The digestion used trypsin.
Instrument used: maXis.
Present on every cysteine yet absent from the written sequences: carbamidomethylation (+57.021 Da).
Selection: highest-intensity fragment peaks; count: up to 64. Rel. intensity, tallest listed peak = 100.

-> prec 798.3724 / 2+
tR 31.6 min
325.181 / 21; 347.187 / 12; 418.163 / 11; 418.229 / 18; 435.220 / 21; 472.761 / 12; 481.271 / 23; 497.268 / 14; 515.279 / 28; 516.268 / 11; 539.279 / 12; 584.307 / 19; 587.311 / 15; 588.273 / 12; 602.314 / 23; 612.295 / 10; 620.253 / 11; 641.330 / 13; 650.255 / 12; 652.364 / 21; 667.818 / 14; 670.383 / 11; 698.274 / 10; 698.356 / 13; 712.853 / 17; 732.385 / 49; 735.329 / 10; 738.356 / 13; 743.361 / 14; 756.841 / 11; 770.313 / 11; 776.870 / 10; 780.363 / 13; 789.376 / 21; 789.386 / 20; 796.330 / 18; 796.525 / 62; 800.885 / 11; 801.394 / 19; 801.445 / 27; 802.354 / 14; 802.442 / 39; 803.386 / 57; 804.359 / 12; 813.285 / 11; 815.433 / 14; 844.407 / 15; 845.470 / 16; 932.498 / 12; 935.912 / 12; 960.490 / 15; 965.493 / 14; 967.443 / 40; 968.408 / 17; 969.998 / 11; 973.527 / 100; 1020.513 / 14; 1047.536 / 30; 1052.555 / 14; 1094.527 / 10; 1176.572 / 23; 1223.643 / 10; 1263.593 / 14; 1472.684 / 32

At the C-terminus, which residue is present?
The residue is lysine (K).

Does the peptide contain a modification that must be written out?
Nope.

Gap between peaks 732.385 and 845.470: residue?
Observed 113.085, residue mass 113.084, matched to leucine or isoleucine (L/I).

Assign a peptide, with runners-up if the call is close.
#1 SSSASEDSISNLAEAK, 99%

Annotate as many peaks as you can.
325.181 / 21 ?; 347.187 / 12 y3; 418.163 / 11 ?; 418.229 / 18 y4; 435.220 / 21 ?; 472.761 / 12 ?; 481.271 / 23 ?; 497.268 / 14 ?; 515.279 / 28 ?; 516.268 / 11 ?; 539.279 / 12 ?; 584.307 / 19 ?; 587.311 / 15 ?; 588.273 / 12 ?; 602.314 / 23 ?; 612.295 / 10 ?; 620.253 / 11 ?; 641.330 / 13 ?; 650.255 / 12 ?; 652.364 / 21 ?; 667.818 / 14 y13(2+); 670.383 / 11 ?; 698.274 / 10 ?; 698.356 / 13 ?; 712.853 / 17 ?; 732.385 / 49 y7; 735.329 / 10 ?; 738.356 / 13 ?; 743.361 / 14 ?; 756.841 / 11 ?; 770.313 / 11 ?; 776.870 / 10 ?; 780.363 / 13 ?; 789.376 / 21 prec-18(2+); 789.386 / 20 ?; 796.330 / 18 ?; 796.525 / 62 ?; 800.885 / 11 ?; 801.394 / 19 ?; 801.445 / 27 ?; 802.354 / 14 ?; 802.442 / 39 ?; 803.386 / 57 ?; 804.359 / 12 ?; 813.285 / 11 ?; 815.433 / 14 ?; 844.407 / 15 ?; 845.470 / 16 y8; 932.498 / 12 y9; 935.912 / 12 ?; 960.490 / 15 ?; 965.493 / 14 ?; 967.443 / 40 ?; 968.408 / 17 ?; 969.998 / 11 ?; 973.527 / 100 ?; 1020.513 / 14 ?; 1047.536 / 30 y10; 1052.555 / 14 ?; 1094.527 / 10 ?; 1176.572 / 23 y11; 1223.643 / 10 ?; 1263.593 / 14 y12; 1472.684 / 32 ?

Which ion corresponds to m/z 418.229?
The signal at m/z 418.229 corresponds to y4, namely the last 4 residues (AEAK), charge 1+.

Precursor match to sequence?
The calculated m/z comes out at 798.3734, for an error of -1.2 ppm.